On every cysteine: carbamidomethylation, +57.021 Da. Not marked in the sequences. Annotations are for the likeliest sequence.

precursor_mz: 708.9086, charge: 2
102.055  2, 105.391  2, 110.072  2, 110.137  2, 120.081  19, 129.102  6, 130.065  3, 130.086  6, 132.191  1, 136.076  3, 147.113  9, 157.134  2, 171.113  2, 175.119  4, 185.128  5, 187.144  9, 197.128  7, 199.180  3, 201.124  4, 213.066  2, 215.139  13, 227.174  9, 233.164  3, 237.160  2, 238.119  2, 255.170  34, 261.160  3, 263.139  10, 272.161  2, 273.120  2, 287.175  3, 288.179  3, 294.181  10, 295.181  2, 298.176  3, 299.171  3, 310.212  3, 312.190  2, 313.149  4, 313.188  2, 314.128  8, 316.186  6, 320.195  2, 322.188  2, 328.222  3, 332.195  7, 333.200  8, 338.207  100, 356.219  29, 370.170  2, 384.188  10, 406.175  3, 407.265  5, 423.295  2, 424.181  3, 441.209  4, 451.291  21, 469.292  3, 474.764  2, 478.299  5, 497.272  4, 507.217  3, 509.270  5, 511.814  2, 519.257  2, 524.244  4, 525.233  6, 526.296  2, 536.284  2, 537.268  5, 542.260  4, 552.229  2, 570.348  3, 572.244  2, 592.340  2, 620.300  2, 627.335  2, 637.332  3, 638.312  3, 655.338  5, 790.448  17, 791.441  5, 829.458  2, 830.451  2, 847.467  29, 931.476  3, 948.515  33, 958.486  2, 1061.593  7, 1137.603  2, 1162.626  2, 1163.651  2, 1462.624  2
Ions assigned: 338.207: b3-18, 255.170: b2, 948.515: y9, 356.219: b3, 847.467: y8, 451.291: b4-18, 120.081: F immonium, 790.448: y7, 215.139: internal-IT, 294.181: y2, 384.188: internal-PTNA, 187.144: internal-IT-28, 227.174: a2, 147.113: y1, 332.195: internal-AIF, 197.128: internal-IT-18, 1061.593: y10, 129.102: y1-18, 316.186: internal-TLT, 130.086: y1-17, 407.265: y3, 185.128: internal-AI, 478.299: y4, 313.149: internal-PTN, 497.272: internal-PTNAI, 328.222: a3, 299.171: internal-NAI, 298.176: internal-TLT-18, 931.476: y9-17, 233.164: internal-IF-28, 261.160: internal-IF, 570.348: b5, 370.170: internal-GPTN, 592.340: y5, 474.764: y9^2, 830.451: y8-17, 157.134: internal-AI-28, 829.458: y8-18, 237.160: b2-18, 272.161: internal-LTG
Putative peptide: [+27.9949]-IITLTGPTNAIFK
Reliability: good, 85%
Modified residues: formylation on the N-terminus | Theoretical neutral mass: 1415.8024 Da | Intensity explained: 73% | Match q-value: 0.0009 | Taxon: Homo sapiens | Observed mass: 1415.803 Da | Order not fixed by the main ion series: I1-I2, P7-T8

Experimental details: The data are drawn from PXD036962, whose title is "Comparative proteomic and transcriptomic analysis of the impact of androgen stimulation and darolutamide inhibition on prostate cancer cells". The sample was sourced from Homo sapiens. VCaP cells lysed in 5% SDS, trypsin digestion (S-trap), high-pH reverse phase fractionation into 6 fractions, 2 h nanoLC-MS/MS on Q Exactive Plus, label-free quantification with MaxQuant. Experimental condition: strain: VCaP; material: prostate cancer cell line. Digestion: trypsin. Precursors were fragmented using HCD; instrument: Q Exactive Plus.